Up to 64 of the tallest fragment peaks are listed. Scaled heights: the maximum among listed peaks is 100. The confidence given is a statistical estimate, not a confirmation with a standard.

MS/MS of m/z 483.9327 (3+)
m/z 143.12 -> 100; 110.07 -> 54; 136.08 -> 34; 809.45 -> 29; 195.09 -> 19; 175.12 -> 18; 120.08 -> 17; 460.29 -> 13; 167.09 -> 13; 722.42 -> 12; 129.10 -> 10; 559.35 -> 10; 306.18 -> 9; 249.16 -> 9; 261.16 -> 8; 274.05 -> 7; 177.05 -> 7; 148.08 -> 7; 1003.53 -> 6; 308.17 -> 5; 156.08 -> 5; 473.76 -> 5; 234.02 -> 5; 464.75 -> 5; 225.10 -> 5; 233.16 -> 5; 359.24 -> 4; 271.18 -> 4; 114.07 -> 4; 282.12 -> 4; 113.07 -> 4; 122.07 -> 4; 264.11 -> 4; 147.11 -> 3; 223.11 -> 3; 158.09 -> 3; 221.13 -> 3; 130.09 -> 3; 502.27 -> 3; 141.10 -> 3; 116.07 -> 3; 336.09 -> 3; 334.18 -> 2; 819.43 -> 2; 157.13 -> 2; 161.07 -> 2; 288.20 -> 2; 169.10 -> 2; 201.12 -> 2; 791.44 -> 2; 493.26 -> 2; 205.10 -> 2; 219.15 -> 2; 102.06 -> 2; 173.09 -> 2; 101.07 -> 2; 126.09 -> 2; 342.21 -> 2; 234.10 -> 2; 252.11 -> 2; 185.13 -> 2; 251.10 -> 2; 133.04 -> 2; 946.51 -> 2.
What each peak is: 175.12 -> y1 +R, 288.20 -> y2 +I, 359.24 -> y3 +A, 460.29 -> y4 +T, 559.35 -> y5 +V, 722.42 -> y6 +Y, 809.45 -> y7 +S, 946.51 -> y8 +H, 473.76 -> y8²⁺, 1003.53 -> y9 +G, 502.27 -> y9²⁺, 334.18 -> b2 +[Carbamidomethyl]-LY, 158.09 -> y1-NH3, 271.18 -> y2-NH3, 342.21 -> y3-NH3, 791.44 -> y7-H2O, 464.75 -> y8-H2O²⁺, 493.26 -> y9-H2O²⁺, 143.12 -> a1, 306.18 -> a2, 157.13 -> internal AI-CO, 167.09 -> internal GH-CO, 173.09 -> internal TA, 185.13 -> internal AI, 195.09 -> internal GH, 201.12 -> internal VT, 223.11 -> internal SY-CO, 225.10 -> internal HS, 251.10 -> internal SY, 264.11 -> internal GHS-H2O, 282.12 -> internal GHS, 308.17 -> internal LGH, 110.07 -> immonium H, 136.08 -> immonium Y
Proposed peptide: [Carbamidomethyl]-LYLGHSYVTAIR, probability 75%
Precursor neutral mass: 1448.776 Da

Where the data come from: The sample is from Rattus norvegicus. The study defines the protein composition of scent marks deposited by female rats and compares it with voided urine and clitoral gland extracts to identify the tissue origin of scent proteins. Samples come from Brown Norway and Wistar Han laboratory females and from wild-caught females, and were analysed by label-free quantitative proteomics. The sample: method: nanoLC-MS/MS, data-dependent acquisition, label-free. Proteins were proteolysed with trypsin.